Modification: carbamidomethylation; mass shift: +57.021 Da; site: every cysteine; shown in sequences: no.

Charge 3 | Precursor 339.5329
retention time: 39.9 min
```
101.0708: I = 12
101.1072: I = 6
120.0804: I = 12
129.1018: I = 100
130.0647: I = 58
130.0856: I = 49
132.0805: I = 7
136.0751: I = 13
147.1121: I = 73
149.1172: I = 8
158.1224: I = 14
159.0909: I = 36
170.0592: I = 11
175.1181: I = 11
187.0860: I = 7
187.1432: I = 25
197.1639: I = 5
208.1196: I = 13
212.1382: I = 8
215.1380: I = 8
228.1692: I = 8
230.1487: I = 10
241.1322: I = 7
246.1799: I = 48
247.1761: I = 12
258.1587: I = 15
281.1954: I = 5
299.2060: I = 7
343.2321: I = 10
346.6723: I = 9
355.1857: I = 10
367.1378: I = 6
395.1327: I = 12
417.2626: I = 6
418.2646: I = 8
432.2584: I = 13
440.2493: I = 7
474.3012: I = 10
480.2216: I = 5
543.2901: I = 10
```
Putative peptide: KTINQWVK
Assignment confidence: 99%
Close rivals: none found
Modifications: none; Elemental formula: C47H77N13O12; Matched intensity: 63%; Cleavages seen: 5 of 7; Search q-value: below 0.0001; Neutral mass: 1015.577 Da; Residues the ladder does not order: K1-T2, N4-Q5
Explained peaks:
```
101.0708: I = 12 (Q immonium)
101.1072: I = 6 (a1)
120.0804: I = 12 (none)
129.1018: I = 100 (y1-H2O)
130.0647: I = 58 (none)
130.0856: I = 49 (y1-NH3)
132.0805: I = 7 (none)
136.0751: I = 13 (none)
147.1121: I = 73 (y1)
149.1172: I = 8 (none)
158.1224: I = 14 (none)
159.0909: I = 36 (W immonium)
170.0592: I = 11 (none)
175.1181: I = 11 (none)
187.0860: I = 7 (none)
187.1432: I = 25 (int(TI-CO))
197.1639: I = 5 (none)
208.1196: I = 13 (y3-NH3++)
212.1382: I = 8 (b2-H2O)
215.1380: I = 8 (int(TI))
228.1692: I = 8 (y2-H2O)
230.1487: I = 10 (b2)
241.1322: I = 7 (none)
246.1799: I = 48 (y2)
247.1761: I = 12 (none)
258.1587: I = 15 (none)
281.1954: I = 5 (none)
299.2060: I = 7 (none)
343.2321: I = 10 (b3)
346.6723: I = 9 (none)
355.1857: I = 10 (none)
367.1378: I = 6 (none)
395.1327: I = 12 (none)
417.2626: I = 6 (none)
418.2646: I = 8 (none)
432.2584: I = 13 (y3)
440.2493: I = 7 (b4-NH3)
474.3012: I = 10 (none)
480.2216: I = 5 (none)
543.2901: I = 10 (y4-NH3)
```

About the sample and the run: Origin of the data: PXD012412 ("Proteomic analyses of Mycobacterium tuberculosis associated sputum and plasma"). Species listed for the study: Mycobacterium tuberculosis and Homo sapiens. Sample details: extract: FASP tryptic digest. Proteins were proteolysed with trypsin. Instrument: Q Exactive (fragmentation by HCD).